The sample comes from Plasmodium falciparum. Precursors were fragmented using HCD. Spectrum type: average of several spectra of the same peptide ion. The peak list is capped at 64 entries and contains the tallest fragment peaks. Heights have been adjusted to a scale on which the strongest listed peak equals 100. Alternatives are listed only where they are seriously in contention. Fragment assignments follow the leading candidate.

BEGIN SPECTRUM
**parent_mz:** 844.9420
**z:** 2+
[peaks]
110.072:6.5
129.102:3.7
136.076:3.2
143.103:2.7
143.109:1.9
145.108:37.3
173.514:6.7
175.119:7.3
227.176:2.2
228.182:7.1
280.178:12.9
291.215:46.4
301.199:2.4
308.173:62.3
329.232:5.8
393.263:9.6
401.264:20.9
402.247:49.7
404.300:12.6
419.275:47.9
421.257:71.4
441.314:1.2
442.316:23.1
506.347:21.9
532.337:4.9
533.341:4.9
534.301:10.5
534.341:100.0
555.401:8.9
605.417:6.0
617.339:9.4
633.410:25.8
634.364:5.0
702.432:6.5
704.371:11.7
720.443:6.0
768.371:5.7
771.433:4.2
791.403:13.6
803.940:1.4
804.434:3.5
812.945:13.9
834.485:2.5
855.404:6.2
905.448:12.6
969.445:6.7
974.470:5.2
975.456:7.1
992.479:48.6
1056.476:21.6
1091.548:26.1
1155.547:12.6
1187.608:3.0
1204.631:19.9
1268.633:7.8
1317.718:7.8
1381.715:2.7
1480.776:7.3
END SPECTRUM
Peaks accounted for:
- Imm-Y, 136.08
- whole tag, 145.11
- internal-IL, 227.18
- a1, 280.18
- y1, 291.22
- b1, 308.17
- a2, 393.26
- y2-H2O, 401.26
- y2-NH3, 402.25
- y2, 419.28
- b2, 421.26
- a3, 506.35
- y3, 534.30
- b3, 534.34
- a4, 605.42
- y4-CH4SO, 617.34
- b4, 633.41
- b5-H2O, 702.43
- y5-CH4SO, 704.37
- b5, 720.44
- y5, 768.37
- y6-CH4SO, 791.40
- p-CH4SO^2, 812.95
- b6, 834.49
- y6, 855.40
- y7-CH4SO, 905.45
- y7, 969.45
- y8-CH4SO, 992.48
- y8, 1056.48
- y9-CH4SO, 1091.55
- y10-CH4SO, 1204.63
- y10, 1268.63
- y11-CH4SO, 1317.72
- y11, 1381.72
Best match: [+144.1021]-YILVSNSSM[+15.9949]DQK[+144.1021], confident
Formula: C67[13C]6H121N17[15N]2O24S
Calculated mass: 1687.8695 Da
Intensity explained: 84%
Protein match: Merozoite surface protein 1 (MSP1, Q8I0U8)
Taxon: Plasmodium falciparum